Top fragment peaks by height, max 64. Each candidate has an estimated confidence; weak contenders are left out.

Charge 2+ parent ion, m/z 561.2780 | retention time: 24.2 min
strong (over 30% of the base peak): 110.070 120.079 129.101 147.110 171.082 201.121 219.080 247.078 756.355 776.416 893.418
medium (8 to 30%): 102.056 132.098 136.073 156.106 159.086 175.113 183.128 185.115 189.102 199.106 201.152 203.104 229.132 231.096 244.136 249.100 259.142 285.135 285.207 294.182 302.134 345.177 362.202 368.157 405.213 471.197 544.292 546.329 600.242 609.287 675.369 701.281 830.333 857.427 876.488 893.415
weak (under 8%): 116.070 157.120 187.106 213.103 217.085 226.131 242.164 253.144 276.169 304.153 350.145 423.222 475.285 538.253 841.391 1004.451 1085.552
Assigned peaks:
ion	m/z
y3 +QSK	362.202
y4 +I	475.285
y5 +A	546.329
y6 +E	675.369
y7 +T	776.416
b2 +DM	247.078
y3-NH3	345.177
a2	219.080
immonium E	102.056
Best match: DMVTEAIQSK
P(correct): 99%
Theoretical neutral mass: 1120.5434 Da | Share of listed intensity explained: 21% | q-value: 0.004

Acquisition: Proteins were cut into peptides with trypsin.